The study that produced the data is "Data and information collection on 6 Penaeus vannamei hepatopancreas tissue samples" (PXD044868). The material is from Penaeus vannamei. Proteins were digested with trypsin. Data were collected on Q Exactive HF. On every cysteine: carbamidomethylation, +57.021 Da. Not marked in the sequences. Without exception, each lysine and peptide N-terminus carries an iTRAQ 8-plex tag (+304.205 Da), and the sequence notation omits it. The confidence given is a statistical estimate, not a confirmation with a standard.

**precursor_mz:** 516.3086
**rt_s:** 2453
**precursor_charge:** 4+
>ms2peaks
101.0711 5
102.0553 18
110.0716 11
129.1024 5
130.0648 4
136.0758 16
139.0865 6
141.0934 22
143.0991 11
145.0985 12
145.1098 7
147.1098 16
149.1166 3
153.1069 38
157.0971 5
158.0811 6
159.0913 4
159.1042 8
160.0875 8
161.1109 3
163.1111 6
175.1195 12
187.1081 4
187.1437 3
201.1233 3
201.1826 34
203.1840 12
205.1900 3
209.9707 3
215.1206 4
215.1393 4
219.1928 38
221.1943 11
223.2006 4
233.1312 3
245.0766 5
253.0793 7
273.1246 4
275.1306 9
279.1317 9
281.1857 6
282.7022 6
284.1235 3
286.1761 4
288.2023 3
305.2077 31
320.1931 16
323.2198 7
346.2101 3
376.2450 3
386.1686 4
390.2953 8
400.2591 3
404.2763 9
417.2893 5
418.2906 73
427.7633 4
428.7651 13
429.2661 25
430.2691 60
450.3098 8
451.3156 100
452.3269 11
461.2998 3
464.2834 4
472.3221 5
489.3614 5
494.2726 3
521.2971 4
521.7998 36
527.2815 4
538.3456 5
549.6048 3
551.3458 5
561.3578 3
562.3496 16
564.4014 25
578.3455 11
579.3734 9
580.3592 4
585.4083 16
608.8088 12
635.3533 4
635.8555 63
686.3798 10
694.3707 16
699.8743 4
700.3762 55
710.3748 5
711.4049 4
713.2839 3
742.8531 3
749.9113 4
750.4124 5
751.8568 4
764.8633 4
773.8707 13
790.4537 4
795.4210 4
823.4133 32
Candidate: ARPGLQDLDEVIK [99%]
Chemical formula: C77[13C]14H156N24[15N]2O27; Calculated monoisotopic mass: 2061.2044 Da; Error: +0.5 ppm; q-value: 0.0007; Protein match: DnaJ-like protein subfamily C member 3 (C7M84_008963, A0A3R7SS71); Residues: 64-76
Peak annotations: 101.0711 is Imm-Q, 102.0553 is Imm-E, 282.7022 is y2^2, 376.2450 is b1, 400.2591 is b5^2, 451.3156 is y1, 464.2834 is b6^2, 521.7998 is b7^2, 564.4014 is y2, 578.3455 is b8^2, 635.8555 is b9^2, 700.3762 is b10^2, 749.9113 is b11^2, 750.4124 is b11^2 M+1